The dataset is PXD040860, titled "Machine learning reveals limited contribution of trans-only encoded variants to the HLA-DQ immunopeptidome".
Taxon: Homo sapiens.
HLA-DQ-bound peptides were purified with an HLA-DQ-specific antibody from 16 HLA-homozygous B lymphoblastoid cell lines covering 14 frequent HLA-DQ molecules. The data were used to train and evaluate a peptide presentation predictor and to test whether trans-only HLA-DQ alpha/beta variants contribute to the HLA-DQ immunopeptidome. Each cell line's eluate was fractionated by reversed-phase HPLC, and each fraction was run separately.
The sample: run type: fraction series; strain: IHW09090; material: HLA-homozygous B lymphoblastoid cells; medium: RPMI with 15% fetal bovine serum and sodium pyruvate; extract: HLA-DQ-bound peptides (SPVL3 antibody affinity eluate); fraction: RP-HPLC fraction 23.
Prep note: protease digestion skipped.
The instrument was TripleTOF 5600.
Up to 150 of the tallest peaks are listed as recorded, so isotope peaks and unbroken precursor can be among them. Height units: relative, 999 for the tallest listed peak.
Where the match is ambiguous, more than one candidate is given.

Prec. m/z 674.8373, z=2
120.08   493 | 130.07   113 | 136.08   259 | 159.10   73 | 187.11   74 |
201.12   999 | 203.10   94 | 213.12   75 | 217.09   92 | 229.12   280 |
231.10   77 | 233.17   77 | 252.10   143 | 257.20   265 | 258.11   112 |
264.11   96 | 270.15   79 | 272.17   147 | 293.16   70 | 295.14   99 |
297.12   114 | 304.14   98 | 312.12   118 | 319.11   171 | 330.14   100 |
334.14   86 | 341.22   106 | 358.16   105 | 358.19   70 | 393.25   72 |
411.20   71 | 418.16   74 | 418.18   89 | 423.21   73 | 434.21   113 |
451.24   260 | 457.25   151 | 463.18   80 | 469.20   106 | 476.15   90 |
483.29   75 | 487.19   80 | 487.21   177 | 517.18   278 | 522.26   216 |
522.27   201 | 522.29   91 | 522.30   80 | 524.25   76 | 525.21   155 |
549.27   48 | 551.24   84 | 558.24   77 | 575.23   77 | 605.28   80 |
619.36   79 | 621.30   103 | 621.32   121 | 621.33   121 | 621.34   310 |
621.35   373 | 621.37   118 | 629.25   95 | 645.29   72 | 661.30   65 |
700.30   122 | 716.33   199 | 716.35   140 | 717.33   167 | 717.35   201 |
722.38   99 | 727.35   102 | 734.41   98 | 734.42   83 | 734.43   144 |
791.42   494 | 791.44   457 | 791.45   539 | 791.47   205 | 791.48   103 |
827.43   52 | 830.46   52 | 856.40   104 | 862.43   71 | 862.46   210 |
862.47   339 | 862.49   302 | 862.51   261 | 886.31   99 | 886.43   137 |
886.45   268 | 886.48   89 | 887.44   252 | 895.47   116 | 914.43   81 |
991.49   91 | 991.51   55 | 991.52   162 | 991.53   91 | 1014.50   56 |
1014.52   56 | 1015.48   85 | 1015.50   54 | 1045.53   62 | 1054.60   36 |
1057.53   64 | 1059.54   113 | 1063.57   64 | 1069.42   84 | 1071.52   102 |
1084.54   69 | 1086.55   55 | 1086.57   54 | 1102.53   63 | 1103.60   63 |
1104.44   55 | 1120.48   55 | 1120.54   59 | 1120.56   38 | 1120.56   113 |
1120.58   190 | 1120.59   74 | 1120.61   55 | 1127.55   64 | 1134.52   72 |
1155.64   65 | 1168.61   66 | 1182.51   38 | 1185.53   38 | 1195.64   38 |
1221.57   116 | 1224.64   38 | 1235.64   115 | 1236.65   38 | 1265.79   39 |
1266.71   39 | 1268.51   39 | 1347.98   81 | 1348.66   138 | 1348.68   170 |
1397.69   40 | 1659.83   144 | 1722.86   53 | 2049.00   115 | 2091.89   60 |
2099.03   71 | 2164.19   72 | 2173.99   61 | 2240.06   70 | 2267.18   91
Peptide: DIEEAGIVAREF (high)
Modified residues: none
Molecular formula: C59H93N15O21
Theoretical neutral mass: 1347.6670 Da
Mass error: -5.2 ppm
Share of listed intensity explained: 25%
Bonds covered: 8 of 11
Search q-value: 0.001
From protein: Cochlin (COCH, O43405)
Protein positions: 281-292
Taxon: Homo sapiens
Observed mass: 1347.660 Da
Order taken from the database: D1-I2, R10-F12
Peak annotations: 120.08 immonium F, 201.12 a2, 229.12 b2, 341.22 internal AGIV, 358.16 b3, 434.21 y3-NH3, 451.24 y3, 469.20 b4-H2O, 487.21 b4, 522.27 y4, 558.24 b5, 621.34 y5, 734.42 y6, 791.44 y7, 827.43 b8, 862.47 y8, 991.52 y9, 1102.53 y10-H2O, 1120.56 y10, 1348.68 prec